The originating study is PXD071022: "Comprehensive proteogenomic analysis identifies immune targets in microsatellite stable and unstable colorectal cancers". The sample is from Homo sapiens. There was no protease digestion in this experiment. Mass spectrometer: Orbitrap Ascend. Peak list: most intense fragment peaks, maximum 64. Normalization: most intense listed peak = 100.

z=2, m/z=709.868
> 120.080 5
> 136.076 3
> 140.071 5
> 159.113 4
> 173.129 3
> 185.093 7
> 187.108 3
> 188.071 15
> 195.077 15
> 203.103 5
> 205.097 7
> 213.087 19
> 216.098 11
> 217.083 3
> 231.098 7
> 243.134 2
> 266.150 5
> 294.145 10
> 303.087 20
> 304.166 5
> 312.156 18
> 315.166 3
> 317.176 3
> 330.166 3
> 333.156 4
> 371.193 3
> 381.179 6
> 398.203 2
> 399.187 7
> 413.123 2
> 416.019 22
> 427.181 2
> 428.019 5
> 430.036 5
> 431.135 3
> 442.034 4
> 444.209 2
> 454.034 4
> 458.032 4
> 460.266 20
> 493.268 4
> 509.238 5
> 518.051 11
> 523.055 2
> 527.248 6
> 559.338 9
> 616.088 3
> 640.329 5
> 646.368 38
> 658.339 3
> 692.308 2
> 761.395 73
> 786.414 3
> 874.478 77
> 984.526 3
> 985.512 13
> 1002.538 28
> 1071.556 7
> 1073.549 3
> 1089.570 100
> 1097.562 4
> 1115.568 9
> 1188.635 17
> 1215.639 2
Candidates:
1. ETVSQLDSVRVW: high, 99%
Modified residues: none | Species: Homo sapiens
Matched peaks: 159.113 internal VS-CO | 187.108 internal VS | 203.103 a2+ | 205.097 y1+ | 213.087 b2-H2O+ | 216.098 internal SQ | 231.098 b2+ | 304.166 y2+ | 312.156 b3-H2O+ | 315.166 internal VSQ | 330.166 b3+ | 399.187 b4-H2O+ | 444.209 internal SQLD | 460.266 y3+ | 527.248 b5-H2O+ | 559.338 y4+ | 640.329 b6-H2O+ | 646.368 y5+ | 658.339 b6+ | 761.395 y6+ | 874.478 y7+ | 984.526 y8-H2O+ | 985.512 y8-NH3+ | 1002.538 y8+ | 1071.556 y9-H2O+ | 1089.570 y9+ | 1097.562 b10-H2O+ | 1115.568 b10+ | 1188.635 y10+